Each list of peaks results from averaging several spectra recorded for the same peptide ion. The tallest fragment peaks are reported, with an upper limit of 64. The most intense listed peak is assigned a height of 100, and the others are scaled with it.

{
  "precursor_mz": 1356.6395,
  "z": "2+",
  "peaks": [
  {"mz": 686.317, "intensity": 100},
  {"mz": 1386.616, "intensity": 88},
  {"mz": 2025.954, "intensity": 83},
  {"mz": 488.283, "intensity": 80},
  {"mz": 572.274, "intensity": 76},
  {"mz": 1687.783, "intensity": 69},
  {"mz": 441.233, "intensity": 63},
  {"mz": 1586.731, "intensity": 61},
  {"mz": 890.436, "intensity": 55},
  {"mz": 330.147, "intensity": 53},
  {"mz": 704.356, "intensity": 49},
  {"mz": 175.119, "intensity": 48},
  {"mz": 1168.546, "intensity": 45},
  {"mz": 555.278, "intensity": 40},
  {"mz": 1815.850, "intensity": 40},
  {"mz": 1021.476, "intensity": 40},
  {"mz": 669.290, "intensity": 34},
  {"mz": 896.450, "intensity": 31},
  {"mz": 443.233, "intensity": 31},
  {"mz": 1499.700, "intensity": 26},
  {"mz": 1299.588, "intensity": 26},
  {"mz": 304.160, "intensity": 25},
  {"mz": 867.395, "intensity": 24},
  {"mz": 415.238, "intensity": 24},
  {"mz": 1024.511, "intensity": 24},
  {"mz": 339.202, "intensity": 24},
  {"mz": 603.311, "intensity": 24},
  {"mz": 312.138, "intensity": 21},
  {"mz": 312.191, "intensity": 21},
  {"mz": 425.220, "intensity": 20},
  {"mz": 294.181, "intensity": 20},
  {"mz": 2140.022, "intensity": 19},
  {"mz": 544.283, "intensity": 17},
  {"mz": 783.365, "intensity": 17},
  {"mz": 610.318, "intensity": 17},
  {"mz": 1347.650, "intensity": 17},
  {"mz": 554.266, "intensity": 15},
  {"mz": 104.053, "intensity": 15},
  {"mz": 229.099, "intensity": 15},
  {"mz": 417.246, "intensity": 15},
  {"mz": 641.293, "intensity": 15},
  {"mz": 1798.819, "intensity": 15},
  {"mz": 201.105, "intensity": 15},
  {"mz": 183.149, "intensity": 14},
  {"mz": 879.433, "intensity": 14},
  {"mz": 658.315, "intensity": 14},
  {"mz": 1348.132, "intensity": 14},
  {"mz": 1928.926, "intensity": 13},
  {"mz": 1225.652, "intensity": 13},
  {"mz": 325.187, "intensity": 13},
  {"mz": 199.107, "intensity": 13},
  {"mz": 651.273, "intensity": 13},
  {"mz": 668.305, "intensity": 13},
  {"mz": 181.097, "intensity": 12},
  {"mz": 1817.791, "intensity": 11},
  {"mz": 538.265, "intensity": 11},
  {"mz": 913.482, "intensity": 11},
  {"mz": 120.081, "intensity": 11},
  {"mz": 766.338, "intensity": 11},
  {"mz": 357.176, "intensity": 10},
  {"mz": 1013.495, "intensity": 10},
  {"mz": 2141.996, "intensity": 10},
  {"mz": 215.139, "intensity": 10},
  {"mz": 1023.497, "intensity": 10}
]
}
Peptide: MPTLEN[Deamidated]PIQTSISMFMWTDAIER (0.99)
PTMs: deamidation on N6; Elemental formula: C119H186N28O38S3; Calculated monoisotopic mass: 2711.2645 Da; Matched intensity: 71%; Bond coverage: 21 of 22; Protein: Dimethyl sulfoxide reductase DmsA (dmsA, P18775); Species: Escherichia coli; Residues the ladder does not order: M1-P2
Peak labels: 104.053 is immonium M, 120.081 is immonium F, 175.119 is y1, 181.097 is PT-H2O internal, 199.107 is PT internal, 201.105 is a2, 215.139 is TL internal, 229.099 is b2, 294.181 is PTL-H2O internal, 304.160 is y2, 312.138 is b3-H2O, 312.191 is PTL internal, 330.147 is b3, 339.202 is PIQ internal, 415.238 is a4, 417.246 is y3, 425.220 is b4-H2O, 441.233 is PTLE internal, 443.233 is b4, 488.283 is y4, 544.283 is a5, 554.266 is b5-H2O, 572.274 is b5, 603.311 is y5, 669.290 is b6-H2O, 704.356 is y6, 766.338 is b7-H2O, 879.433 is b8-H2O, 890.436 is y7, 1013.495 is y17++, 1021.476 is y8, 1168.546 is y9, 1299.588 is y10, 1348.132 is precursor-NH3++, 1386.616 is y11, 1499.700 is y12, 1586.731 is y13, 1687.783 is y14, 1798.819 is y15-NH3, 1815.850 is y15, 1928.926 is y16

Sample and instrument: Species: Escherichia coli. Fragmented using HCD.